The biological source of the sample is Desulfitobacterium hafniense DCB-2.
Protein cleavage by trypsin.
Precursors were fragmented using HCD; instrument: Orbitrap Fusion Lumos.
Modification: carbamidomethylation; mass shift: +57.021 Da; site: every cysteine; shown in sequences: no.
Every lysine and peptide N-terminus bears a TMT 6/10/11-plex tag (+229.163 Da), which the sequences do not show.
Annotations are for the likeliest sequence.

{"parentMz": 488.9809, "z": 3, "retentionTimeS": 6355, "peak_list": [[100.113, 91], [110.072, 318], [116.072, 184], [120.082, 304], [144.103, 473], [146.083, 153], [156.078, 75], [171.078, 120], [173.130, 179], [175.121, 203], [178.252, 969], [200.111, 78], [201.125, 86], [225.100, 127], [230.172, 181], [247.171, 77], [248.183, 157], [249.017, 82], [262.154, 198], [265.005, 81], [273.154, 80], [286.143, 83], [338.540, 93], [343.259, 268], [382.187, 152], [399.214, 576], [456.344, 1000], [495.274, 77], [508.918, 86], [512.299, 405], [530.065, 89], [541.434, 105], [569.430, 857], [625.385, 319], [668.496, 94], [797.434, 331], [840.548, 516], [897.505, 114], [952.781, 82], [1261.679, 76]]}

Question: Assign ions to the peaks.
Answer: y1 +R = 175.121 | y2 +S = 262.154 | y3 +H = 399.214 | y3++ = 200.111 | y4 +L = 512.299 | y5 +I = 625.385 | y7 +GD = 797.434 | b1 +I = 343.259 | b2 +L = 456.344 | b3 +L = 569.430 | b4 +V = 668.496 | b6 +GD = 840.548 | y3-NH3 = 382.187 | y4-NH3 = 495.274 | a3 = 541.434 | internal-HS = 225.100 | internal-GDI = 286.143 | immonium H = 110.072 | tag ion = 230.172

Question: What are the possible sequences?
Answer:
- ILLVGDILHSR, 0.99

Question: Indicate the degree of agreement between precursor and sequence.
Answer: With a calculated m/z of 488.9748, the error comes to +12.4 ppm.